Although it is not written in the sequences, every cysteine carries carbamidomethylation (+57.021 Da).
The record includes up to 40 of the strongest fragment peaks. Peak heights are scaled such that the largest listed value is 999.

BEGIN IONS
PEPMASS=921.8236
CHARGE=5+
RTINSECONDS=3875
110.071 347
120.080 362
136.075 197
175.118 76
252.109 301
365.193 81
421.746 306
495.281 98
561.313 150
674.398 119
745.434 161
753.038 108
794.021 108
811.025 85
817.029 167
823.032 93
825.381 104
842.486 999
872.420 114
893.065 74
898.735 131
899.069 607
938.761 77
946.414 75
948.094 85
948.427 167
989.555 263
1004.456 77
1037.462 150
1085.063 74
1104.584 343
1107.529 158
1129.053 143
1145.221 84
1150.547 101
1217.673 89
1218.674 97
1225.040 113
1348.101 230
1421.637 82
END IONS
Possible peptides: not identified

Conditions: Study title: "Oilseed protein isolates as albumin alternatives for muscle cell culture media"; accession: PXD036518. Recorded for this sample: organism: Glycine max; material: soybean protein isolate; extract: alkaline extraction, acid precipitation, soluble at pH 7.2, ultrafiltration 3 kDa. Protease: trypsin. Instrument: Orbitrap Exploris 480, HCD.